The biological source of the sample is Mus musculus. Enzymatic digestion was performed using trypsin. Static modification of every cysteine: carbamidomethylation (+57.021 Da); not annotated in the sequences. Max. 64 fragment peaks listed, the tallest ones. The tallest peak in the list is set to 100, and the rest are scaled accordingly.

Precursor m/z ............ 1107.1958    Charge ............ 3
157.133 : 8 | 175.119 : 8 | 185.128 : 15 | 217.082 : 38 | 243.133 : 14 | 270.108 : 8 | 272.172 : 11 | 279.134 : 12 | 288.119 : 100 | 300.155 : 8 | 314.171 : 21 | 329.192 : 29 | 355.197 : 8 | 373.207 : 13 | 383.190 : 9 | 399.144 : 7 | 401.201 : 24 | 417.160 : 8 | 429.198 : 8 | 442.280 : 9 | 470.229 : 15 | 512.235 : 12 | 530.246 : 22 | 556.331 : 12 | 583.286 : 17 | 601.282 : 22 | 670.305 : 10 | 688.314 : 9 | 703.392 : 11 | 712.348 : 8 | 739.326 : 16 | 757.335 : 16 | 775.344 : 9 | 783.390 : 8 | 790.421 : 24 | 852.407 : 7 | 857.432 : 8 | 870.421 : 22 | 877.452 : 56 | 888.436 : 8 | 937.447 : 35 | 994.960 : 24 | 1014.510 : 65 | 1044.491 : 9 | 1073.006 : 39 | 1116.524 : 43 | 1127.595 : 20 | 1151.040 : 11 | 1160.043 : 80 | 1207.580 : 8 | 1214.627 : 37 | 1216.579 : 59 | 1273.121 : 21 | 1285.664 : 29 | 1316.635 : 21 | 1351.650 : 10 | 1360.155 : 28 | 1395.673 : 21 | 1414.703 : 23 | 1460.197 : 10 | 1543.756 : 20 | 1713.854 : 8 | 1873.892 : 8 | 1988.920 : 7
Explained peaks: y1 +R 175.119 | y2 +P 272.172 | y3 +G 329.192 | y4 +L 442.280 | y6 +FN 703.392 | y7 +S 790.421 | y8 +S 877.452 | y9 +H 1014.510 | y10 +L 1127.595 | y11 +S 1214.627 | y12 +A 1285.664 | y13 +E 1414.703 | y14 +E 1543.756 | y16 +GL 1713.854 | y16++ 857.432 | y17 +C 1873.892 | y17++ 937.447 | y18 +D 1988.920 | y18++ 994.960 | y19++ +V 1044.491 | y20++ +G 1073.006 | y21++ +S 1116.524 | y22++ +S 1160.043 | y23++ +L 1216.579 | y24++ +L 1273.121 | y25++ +S 1316.635 | y26++ +S 1360.155 | y27++ +A 1395.673 | y28++ +E 1460.197 | b2 +TD 217.082 | b3 +A 288.119 | b4 +L 401.201 | b5 +E 530.246 | b6 +A 601.282 | b7 +S 688.314 | b8 +S 775.344 | b9 +L 888.436 | y22-H2O++ 1151.040 | y23-H2O++ 1207.580 | y26-NH3++ 1351.650 | b3-H2O 270.108 | b4-H2O 383.190 | b5-H2O 512.235 | b7-H2O 670.305 | b8-H2O 757.335 | b9-H2O 870.421 | a4 373.207 | int(AL-CO) 157.133 | int(AL) 185.128 | int(LE) 243.133 | int(DAL) 300.155 | int(ALE) 314.171 | int(EEAS) 417.160 | int(DALE) 429.198
Candidate sequences:
  TDALEASSLLSSGVDCGLEEASLHSSFNLGPR: 99%
Mods: only the fixed ones; Calculated mass: 3318.5674 Da; Error: -0.6 ppm; Explained intensity: 91%; Bond coverage: 28 of 31; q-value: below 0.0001; Protein match: Syntaphilin (Snph, Q80U23); Residues: 255-286; Measured neutral mass: 3318.566 Da; Order not fixed by the main ion series: T1-D2, G17-L18, F27-N28